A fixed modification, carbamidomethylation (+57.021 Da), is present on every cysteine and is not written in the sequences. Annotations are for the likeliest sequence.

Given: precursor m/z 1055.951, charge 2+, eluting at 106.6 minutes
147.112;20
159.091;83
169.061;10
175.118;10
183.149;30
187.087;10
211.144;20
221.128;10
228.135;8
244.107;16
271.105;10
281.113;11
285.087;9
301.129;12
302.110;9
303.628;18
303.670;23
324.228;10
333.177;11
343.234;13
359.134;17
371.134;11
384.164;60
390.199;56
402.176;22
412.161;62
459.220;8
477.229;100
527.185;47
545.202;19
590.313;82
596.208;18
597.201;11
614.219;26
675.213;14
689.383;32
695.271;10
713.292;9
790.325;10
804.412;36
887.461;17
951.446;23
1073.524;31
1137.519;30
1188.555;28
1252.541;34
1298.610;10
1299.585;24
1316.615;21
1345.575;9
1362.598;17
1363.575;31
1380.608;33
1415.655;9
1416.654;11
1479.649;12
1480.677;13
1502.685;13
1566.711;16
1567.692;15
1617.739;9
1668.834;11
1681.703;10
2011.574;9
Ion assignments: 147.112 y1, 159.091 imm. W, 169.061 b2-H2O, 228.135 internal VQ, 244.107 internal GW, 301.129 internal GGW, 333.177 y3, 359.134 internal GWD, 390.199 y4, 412.161 b4-H2O, 459.220 y5-H2O, 477.229 y5, 527.185 b5-H2O, 545.202 b5, 590.313 y6, 614.219 b6-H2O, 689.383 y7, 713.292 b7-H2O, 804.412 y8, 951.446 y9, 1073.524 y10-CH4SO, 1137.519 y10, 1188.555 y11-CH4SO, 1252.541 y11, 1316.615 y12-CH4SO, 1362.598 y12-H2O, 1363.575 y12-NH3, 1380.608 y12, 1566.711 y14, 1617.739 y15-CH4SO
First choice: EGGWDSVQDWM(ox)DVLSGGEK
Probability: 99%
Modified residues: oxidation on M11; Chemical formula: C90H131N23O34S; Monoisotopic mass: 2109.8949 Da; Backbone bonds with an ion: 12 of 18; Protein match: ATP-binding cassette sub-family D member 3 (ABCD3, P28288); Species: Homo sapiens; Stretches of unproven order: E1-D5, S6-V7, G17-E18

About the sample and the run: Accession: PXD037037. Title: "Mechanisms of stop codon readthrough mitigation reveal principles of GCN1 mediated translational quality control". The study covers Caenorhabditis elegans and Homo sapiens. Digestion enzyme: trypsin. How were the spectra acquired? On Q Exactive HF, using HCD.